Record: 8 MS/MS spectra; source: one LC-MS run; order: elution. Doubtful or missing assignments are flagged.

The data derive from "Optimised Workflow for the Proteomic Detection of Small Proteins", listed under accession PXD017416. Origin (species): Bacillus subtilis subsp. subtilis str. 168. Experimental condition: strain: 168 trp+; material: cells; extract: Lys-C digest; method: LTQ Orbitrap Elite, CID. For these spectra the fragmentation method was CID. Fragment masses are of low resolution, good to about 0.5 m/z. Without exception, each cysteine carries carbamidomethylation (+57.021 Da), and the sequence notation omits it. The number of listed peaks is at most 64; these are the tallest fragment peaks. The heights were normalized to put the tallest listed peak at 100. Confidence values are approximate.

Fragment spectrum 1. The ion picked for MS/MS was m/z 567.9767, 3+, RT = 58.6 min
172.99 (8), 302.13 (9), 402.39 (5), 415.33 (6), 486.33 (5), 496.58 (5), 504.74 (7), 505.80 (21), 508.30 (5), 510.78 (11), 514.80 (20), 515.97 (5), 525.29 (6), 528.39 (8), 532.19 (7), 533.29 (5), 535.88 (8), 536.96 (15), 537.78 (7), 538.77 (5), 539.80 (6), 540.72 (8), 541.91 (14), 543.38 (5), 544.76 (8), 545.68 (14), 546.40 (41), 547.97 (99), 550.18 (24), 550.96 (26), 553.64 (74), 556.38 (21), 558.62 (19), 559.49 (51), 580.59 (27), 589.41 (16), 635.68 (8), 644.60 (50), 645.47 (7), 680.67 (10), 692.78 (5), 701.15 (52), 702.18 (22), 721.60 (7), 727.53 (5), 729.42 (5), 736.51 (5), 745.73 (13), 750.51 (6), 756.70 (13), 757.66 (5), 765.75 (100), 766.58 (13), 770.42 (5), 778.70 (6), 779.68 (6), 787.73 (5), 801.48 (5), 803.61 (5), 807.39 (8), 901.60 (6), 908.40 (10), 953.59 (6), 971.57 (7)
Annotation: 765.75 = y13++, 701.15 = y12++, 644.60 = y11++, 580.59 = y10++, 589.41 = y5+, 510.78 = y13+++, 302.13 = b2+, 544.76 = y9++, 172.99 = b1+, 525.29 = b4-H2O+, 778.70 = b13++, 415.33 = b3+, 543.38 = b4+, 402.39 = y7++, 803.61 = y7+, 770.42 = b6+
Interpretation: (carb)-EELQARETLSNLKK (very likely)
Backbone bonds with an ion: 9 of 13
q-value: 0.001
Protein: Septation ring formation regulator EzrA (ezrA, O34894)
Location: 411-424

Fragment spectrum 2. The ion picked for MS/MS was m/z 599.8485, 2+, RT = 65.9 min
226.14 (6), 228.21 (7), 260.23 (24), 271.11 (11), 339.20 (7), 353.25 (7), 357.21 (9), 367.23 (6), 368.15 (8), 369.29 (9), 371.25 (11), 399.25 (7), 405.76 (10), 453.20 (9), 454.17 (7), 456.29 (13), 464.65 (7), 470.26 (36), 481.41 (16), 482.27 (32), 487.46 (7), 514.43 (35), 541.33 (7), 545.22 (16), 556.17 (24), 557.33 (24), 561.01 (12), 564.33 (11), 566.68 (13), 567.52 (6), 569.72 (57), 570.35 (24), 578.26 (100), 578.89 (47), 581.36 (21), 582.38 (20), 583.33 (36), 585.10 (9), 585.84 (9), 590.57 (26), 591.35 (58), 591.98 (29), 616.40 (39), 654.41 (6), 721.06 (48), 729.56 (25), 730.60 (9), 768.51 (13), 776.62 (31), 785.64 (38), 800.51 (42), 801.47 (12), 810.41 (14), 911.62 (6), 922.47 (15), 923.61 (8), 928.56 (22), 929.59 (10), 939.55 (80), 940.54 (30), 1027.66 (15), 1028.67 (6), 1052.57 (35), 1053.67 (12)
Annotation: 939.55 = b8+, 800.51 = y7+, 616.40 = y5+, 583.33 = b5+, 470.26 = b4+, 514.43 = y9++, 1052.57 = b9+, 940.54 = b8+ iso1, 729.56 = y6+, 260.23 = y2+, 928.56 = y8+, 545.22 = y4+, 922.47 = b8-NH3+, 1027.66 = y9+, 810.41 = b7+, 801.47 = y7+ iso1, 1053.67 = b9+ iso1, 371.25 = a3+ or y3-H2O+, 271.11 = b2+, 405.76 = b7++, 929.59 = y8+ iso1, 453.20 = b4-NH3+, 730.60 = y6+ iso1, 923.61 = b8-NH3+ iso1, 399.25 = b3+, 654.41 = b6+, 1028.67 = y9+ iso1
Interpretation: (carb)-QVQAIAREIK (very likely)
Backbone bonds with an ion: 9 of 9
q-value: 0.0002
Protein: Ribosomal silencing factor RsfS (rsfS, P54457)
Location: 47-56

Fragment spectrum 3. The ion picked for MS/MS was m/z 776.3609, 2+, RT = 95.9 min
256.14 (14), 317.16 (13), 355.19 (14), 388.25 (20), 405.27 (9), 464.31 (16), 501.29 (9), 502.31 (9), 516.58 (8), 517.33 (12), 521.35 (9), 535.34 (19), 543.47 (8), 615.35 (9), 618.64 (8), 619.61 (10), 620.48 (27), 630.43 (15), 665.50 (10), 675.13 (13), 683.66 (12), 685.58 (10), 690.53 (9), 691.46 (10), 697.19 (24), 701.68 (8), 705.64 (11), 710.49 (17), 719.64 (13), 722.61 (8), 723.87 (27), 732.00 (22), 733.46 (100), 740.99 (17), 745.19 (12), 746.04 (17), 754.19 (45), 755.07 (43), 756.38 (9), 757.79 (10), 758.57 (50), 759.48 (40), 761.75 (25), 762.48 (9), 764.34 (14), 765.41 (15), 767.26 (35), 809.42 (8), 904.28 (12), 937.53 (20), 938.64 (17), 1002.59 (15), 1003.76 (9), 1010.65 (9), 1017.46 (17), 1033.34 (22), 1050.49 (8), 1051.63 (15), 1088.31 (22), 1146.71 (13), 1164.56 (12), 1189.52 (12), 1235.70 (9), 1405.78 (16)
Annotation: 767.26 = precursor-H2O++, 388.25 = b4+, 937.53 = y8+, 535.34 = y5+, 1017.46 = b9+, 464.31 = y4+, 1405.78 = b13+, 630.43 = y6-H2O+, 1051.63 = y9+, 719.64 = y13++, 317.16 = b3+, 1189.52 = b11+, 904.28 = b8+, 517.33 = y5-H2O+ or y9-H2O++, 1164.56 = y10+, 615.35 = b6+, 501.29 = b5+, 1235.70 = y11+, 618.64 = y11++
Interpretation: (carb)-AAMALNCEIATDTK (very likely)
Backbone bonds with an ion: 10 of 13
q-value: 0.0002
Protein: Aspartyl/glutamyl-tRNA(Asn/Gln) amidotransferase subunit B (gatB, O30509)
Location: 62-75

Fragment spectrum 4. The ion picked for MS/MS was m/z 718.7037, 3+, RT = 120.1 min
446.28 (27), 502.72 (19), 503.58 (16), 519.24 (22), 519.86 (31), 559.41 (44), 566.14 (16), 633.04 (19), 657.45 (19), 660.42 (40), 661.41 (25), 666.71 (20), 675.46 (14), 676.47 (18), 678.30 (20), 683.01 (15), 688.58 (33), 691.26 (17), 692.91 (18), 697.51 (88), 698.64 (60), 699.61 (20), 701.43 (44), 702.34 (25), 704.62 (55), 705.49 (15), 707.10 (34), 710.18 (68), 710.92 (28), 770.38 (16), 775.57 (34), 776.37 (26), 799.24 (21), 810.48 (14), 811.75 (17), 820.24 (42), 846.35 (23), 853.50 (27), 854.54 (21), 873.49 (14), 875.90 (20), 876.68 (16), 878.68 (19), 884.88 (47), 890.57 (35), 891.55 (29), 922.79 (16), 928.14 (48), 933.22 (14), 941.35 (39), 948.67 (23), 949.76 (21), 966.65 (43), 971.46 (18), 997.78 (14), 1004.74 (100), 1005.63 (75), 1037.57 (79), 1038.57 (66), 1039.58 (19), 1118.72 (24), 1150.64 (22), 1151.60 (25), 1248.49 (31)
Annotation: 1004.74 = b18++ or y9+, 1037.57 = b9+, 1038.57 = b9+ iso1, 884.88 = y16++, 559.41 = y5+, 966.65 = b8+, 820.24 = y15++, 660.42 = y6+, 941.35 = y17++, 890.57 = y8+, 775.57 = y7+, 446.28 = y4+, 853.50 = b7+, 1150.64 = b10+, 519.24 = b9++, 633.04 = b11++, 502.72 = y9++, 770.38 = y14++, 873.49 = y8-NH3+
Interpretation: (carb)-TELEVTHIAINDDTIEGLK (toss-up)

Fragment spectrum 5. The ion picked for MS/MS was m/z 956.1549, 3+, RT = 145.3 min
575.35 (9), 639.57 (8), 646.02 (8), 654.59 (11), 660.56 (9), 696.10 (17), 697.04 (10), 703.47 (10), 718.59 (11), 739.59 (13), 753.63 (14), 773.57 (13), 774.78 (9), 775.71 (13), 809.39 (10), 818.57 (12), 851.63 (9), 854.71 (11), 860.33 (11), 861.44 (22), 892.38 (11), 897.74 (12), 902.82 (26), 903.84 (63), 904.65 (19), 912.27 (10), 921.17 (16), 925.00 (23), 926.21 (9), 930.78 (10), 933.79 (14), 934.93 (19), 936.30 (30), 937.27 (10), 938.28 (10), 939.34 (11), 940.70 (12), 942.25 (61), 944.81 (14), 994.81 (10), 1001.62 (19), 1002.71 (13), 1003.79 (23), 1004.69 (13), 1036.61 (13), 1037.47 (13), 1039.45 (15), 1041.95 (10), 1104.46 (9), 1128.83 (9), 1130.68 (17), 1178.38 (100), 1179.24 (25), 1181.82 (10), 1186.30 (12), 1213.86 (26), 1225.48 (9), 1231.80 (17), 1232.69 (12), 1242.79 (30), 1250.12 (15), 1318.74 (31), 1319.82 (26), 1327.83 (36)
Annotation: 903.84 = y24+++, 1318.74 = y12+, 1319.82 = y12+ iso1, 1003.79 = y18++, 861.44 = b7+, 1001.62 = y9+, 1231.80 = y11+, 1130.68 = y10+, 1002.71 = y9+ iso1, 773.57 = y7+, 818.57 = b14++, 1232.69 = y11+ iso1, 654.59 = b11++, 718.59 = b12++
Interpretation: (carb)-DPIHRQAPSFDQLSTEVEILETGIK (toss-up)

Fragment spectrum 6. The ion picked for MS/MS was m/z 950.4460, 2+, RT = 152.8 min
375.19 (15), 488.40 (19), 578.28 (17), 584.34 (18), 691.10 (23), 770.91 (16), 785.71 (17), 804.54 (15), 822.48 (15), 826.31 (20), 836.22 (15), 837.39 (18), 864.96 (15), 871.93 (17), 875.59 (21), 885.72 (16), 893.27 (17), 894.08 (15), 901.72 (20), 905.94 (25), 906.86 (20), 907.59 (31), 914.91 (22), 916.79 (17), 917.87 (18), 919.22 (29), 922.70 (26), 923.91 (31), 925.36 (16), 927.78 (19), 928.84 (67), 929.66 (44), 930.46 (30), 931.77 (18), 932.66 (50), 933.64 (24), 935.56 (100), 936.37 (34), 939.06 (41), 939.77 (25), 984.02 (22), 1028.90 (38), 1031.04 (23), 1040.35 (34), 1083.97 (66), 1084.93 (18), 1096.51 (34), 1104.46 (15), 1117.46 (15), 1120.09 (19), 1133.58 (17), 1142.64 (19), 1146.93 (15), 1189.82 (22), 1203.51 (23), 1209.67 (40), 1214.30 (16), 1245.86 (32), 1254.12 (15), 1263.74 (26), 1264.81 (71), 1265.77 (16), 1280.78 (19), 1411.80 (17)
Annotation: none
Interpretation: no confident match

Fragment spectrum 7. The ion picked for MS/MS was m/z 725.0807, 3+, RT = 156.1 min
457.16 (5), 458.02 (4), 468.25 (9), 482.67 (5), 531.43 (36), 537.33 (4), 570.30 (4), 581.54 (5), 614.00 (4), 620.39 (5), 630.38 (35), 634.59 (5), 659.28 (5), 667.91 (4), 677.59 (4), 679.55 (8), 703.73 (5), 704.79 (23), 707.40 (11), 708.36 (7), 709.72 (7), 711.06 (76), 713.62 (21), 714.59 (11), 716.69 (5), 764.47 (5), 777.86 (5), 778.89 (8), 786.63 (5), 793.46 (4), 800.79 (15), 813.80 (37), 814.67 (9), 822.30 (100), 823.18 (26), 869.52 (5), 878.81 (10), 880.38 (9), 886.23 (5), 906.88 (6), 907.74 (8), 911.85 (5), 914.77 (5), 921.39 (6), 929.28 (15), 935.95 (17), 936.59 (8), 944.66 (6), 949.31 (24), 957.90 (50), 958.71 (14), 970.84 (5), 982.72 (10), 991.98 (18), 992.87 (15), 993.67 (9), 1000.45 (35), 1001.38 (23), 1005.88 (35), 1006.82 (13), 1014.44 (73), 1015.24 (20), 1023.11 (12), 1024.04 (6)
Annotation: 822.30 = b13++, 1014.44 = b17++, 957.90 = b16++, 531.43 = y5+, 630.38 = y16+++, 929.28 = b15++, 878.81 = b14++ or y15-H2O++, 944.66 = y16++, 764.47 = b12++, 634.59 = b10++, 793.46 = y7+
Interpretation: (carb)-LENLSERLIRLFDITGLK (likely)

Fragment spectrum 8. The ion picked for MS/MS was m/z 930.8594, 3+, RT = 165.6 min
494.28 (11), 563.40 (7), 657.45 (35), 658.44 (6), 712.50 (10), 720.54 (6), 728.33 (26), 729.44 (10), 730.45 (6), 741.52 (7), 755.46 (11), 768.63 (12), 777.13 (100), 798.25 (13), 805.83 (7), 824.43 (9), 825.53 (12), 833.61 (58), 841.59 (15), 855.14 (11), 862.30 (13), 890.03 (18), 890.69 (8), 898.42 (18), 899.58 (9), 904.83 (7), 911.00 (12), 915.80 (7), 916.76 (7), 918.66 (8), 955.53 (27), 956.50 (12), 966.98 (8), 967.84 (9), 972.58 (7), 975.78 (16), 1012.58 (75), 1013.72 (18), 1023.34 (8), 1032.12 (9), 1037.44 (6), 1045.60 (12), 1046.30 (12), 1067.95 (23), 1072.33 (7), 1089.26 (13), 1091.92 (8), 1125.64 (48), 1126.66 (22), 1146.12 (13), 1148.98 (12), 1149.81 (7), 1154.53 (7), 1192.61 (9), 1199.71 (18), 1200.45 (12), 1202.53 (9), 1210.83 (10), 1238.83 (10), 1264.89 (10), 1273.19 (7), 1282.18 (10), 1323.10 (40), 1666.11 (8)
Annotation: 777.13 = b14++, 1012.58 = y10+, 833.61 = b15++, 1125.64 = y11+, 1323.10 = b25++, 657.45 = y5+, 955.53 = y9+, 728.33 = y6+, 1067.95 = b21++, 1126.66 = y11+ iso1, 898.42 = y8+, 1013.72 = y10+ iso1, 1199.71 = b23++, 890.03 = b16++, 975.78 = b19++, 841.59 = y7+, 1148.98 = b22++, 956.50 = y9+ iso1, 825.53 = b8+, 494.28 = y4+, 729.44 = y6+ iso1, 1210.83 = b11+, 1238.83 = y12+, 712.50 = b7+, 1192.61 = b11-H2O+, 899.58 = y8+ iso1, 824.43 = y7-NH3+ or b15-H2O++, 1032.12 = b20++, 918.66 = b17++, 1666.11 = b15+, 1023.34 = b20-H2O++, 563.40 = y11++, 1273.19 = b24++, 658.44 = y5+ iso1, 720.54 = b13++
Interpretation: IGVIESLLDK(carb)VDNLIIGGGLAYTFVK (very likely)
Backbone bonds with an ion: 16 of 25
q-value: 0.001
Protein: Phosphoglycerate kinase (pgk, P40924)
Location: 202-227